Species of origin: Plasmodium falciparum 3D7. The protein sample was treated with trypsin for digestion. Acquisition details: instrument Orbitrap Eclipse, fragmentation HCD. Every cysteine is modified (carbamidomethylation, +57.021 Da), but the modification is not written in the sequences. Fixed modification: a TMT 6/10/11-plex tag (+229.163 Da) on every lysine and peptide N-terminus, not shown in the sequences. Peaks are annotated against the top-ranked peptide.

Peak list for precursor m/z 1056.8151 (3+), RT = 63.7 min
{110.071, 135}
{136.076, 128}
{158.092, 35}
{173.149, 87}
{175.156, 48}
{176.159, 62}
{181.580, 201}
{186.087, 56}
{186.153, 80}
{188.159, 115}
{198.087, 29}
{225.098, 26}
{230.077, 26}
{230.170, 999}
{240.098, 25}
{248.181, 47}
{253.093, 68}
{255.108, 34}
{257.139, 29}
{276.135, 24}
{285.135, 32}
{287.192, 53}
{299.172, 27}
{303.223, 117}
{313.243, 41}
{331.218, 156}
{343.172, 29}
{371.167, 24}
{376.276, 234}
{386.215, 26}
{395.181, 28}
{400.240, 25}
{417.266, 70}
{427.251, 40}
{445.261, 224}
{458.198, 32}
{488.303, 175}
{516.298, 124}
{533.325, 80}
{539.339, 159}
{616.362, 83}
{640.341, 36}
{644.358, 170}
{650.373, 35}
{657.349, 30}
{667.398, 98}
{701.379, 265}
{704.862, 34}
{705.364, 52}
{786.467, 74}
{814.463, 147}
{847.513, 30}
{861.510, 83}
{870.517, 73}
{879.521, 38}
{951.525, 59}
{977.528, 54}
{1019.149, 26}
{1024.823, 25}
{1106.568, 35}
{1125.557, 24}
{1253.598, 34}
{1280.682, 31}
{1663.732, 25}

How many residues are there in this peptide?
It has 22 residues.

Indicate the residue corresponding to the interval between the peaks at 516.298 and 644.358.
The distance between the peaks is 128.060, which fits the residue mass of glutamine (Q), 128.059.

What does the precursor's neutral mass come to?
By the relation M = (m/z − 1.00728) × 3, M is 3167.423 Da.

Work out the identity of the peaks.
110.07 → immonium H
136.08 → immonium Y
158.09 → int(NA-28)
186.09 → int(NA)
225.10 → int(DH-28)
230.08 → int(ND)
230.17 → intact tag
253.09 → int(DH)
257.14 → int(HF-28)
276.14 → int(FQ)
285.14 → int(HF)
299.17 → int(QGI)
303.22 → a1
331.22 → b1
343.17 → int(EGR)
371.17 → int(NAQG)
376.28 → y1
417.27 → a2
427.25 → b2-18
445.26 → b2
458.20 → int(DEGR)
488.30 → a3
516.30 → b3
539.34 → y2
616.36 → a4
640.34 → y8(2+)
644.36 → b4
650.37 → y3-17
667.40 → y3
701.38 → b5
704.86 → y9(2+)
705.36 → y9(2+) M+1
786.47 → a6
814.46 → b6
951.53 → y5
977.53 → b7
1106.57 → b8

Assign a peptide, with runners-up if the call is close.
TNAQGIYEES(+79.97)ENDEGRDHFQYK [98%]

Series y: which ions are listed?
y1, y2, y3, y5, y8 and y9.